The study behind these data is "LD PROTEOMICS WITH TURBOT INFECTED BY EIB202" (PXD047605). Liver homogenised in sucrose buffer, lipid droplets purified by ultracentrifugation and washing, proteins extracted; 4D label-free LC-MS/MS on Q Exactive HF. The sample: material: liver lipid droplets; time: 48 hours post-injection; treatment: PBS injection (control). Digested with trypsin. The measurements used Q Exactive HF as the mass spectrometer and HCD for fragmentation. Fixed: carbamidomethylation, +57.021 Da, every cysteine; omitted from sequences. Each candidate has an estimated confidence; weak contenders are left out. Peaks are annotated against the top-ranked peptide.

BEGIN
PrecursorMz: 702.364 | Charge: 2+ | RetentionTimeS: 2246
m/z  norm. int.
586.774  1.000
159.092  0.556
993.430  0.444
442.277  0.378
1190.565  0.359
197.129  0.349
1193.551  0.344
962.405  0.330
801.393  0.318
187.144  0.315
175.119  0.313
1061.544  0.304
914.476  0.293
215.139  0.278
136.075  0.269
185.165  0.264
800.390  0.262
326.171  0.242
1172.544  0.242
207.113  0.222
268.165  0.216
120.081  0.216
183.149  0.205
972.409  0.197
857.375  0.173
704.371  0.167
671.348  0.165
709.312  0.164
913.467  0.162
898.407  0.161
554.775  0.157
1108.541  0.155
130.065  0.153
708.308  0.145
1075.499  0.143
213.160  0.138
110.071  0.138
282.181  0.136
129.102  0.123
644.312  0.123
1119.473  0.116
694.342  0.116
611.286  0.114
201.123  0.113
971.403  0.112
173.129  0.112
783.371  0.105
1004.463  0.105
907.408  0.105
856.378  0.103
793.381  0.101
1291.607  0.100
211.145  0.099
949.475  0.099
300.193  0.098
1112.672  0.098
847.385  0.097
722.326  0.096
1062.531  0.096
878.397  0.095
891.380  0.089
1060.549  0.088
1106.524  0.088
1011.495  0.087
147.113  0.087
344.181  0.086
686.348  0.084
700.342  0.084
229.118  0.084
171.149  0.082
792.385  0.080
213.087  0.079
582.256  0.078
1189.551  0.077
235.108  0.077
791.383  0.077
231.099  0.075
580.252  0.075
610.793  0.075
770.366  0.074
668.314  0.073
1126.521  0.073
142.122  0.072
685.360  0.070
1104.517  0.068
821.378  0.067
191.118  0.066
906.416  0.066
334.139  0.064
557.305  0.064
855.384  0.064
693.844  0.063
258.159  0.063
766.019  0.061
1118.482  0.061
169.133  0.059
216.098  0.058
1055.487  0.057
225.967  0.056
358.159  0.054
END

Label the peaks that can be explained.
175.119 y1 +R | 442.277 y4 +PAV | 557.305 y5 +D | 671.348 y6 +N | 800.390 y7 +E | 913.467 y8 +L | 1060.549 y9 +F | 215.139 b2 +LT | 344.181 b3 +E | 197.129 b2-H2O | 326.171 b3-H2O | 187.144 a2 | 693.844 precursor-NH3++ | 268.165 internal-PAV | 120.081 imm F

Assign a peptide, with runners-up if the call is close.
LTEFLENDPAVR
Confidence in the match: 99%
Lower-ranked matches: none in contention